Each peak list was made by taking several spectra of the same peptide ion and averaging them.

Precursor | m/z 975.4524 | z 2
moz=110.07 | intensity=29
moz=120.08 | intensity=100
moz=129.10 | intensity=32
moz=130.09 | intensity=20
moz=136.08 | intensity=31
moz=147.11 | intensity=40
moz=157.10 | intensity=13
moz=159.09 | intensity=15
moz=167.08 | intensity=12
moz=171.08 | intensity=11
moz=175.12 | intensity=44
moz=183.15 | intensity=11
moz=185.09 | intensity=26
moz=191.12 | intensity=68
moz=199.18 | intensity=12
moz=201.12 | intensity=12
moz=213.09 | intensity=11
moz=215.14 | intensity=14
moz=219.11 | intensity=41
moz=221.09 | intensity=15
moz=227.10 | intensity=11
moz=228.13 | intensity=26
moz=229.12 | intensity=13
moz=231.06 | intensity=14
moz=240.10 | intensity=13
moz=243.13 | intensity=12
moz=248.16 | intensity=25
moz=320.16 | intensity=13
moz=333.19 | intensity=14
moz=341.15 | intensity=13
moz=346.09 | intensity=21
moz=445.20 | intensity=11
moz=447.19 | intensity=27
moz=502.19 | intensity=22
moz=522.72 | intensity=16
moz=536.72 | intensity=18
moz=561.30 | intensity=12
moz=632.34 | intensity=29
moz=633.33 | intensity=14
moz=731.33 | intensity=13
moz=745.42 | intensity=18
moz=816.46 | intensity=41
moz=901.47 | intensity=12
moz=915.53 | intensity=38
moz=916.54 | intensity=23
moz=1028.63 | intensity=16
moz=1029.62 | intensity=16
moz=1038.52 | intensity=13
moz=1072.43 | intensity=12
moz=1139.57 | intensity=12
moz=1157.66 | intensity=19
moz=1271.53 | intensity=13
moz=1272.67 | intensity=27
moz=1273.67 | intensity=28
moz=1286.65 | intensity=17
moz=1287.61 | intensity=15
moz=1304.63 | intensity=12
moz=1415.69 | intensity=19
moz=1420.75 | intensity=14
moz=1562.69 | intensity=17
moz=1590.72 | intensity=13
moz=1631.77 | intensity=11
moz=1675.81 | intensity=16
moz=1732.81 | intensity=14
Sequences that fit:
* DDDPSF[+0.9840]DELVALAVETGR 0.99
Molecular formula: C83H128N20O34 | Calculated monoisotopic mass: 1948.8902 Da | Share of listed intensity explained: 38% | Protein match: PTS system mannose-specific EIIAB component (manX, P69797) | Protein positions: 106-123 | Species: Escherichia coli | Stretches of unproven order: P4-S5, V14-E15, T16-G17
Peaks accounted for: 120.08 -> imm(F), 175.12 -> y1, 231.06 -> b2, 333.19 -> y3, 346.09 -> b3, 445.20 -> y4-NH3, 561.30 -> y5, 632.34 -> y6, 633.33 -> y6 isotope, 745.42 -> y7, 816.46 -> y8, 915.53 -> y9, 916.54 -> y9 isotope, 1028.63 -> y10, 1029.62 -> y10 isotope, 1157.66 -> y11, 1272.67 -> y12, 1273.67 -> y12 isotope, 1420.75 -> y13

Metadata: Organism: Escherichia coli. Fragmentation method: HCD.